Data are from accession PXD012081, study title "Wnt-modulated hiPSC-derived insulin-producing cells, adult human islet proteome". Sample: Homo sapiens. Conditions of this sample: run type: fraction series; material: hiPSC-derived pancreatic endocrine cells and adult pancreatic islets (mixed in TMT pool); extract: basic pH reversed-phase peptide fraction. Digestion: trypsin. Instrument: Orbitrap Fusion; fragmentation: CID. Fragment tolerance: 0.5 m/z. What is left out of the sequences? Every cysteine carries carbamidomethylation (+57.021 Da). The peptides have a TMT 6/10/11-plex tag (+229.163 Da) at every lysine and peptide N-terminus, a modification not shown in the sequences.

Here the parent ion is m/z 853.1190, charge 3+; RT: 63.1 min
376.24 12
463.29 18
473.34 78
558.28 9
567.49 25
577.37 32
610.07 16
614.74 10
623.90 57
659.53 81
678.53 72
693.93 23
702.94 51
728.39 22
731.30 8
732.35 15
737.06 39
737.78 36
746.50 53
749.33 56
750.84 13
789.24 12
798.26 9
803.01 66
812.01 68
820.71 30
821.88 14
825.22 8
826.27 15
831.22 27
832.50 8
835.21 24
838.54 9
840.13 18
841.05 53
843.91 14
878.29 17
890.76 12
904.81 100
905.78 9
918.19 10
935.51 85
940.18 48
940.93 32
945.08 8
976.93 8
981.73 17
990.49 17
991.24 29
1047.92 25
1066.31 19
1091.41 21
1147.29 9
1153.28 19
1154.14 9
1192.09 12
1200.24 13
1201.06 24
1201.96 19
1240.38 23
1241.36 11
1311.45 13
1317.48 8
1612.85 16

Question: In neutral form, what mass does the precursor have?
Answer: 2556.335 Da; that is (m/z − 1.00728) times 3.

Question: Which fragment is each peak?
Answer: {"y1": 376.24, "y2": 463.29, "y3": 577.37, "y4": 678.53, "y5": 749.33, "y6": 878.29, "y7": 935.51, "y8": 1066.31, "y14": 1612.85, "b5(2+)": 473.34, "b7(2+)": 567.49, "b8(2+)": 623.90, "b9": 1317.48, "b9(2+)": 659.53, "b10(2+)": 702.94, "b11(2+)": 746.50, "b12(2+)": 812.01, "b14(2+)": 904.81, "b15(2+)": 940.93, "b16(2+)": 991.24, "b17(2+)": 1047.92, "b18(2+)": 1091.41, "y5-18": 731.30, "y5-17": 732.35, "b10-18(2+)": 693.93, "b12-18(2+)": 803.01}

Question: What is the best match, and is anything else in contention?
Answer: GKGEDSTLASSMGEATNSK (99%)

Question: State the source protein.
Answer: Helicase ARIP4 (RAD54L2, Q9Y4B4), residues 664 to 682.

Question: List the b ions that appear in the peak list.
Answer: b5, b7, b8, b9, b10, b11, b12, b14, b15, b16, b17 and b18.

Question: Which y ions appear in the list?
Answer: y1, y2, y3, y4, y5, y6, y7, y8 and y14.

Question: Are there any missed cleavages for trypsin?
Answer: The chain stayed uncut after K2, which makes 1.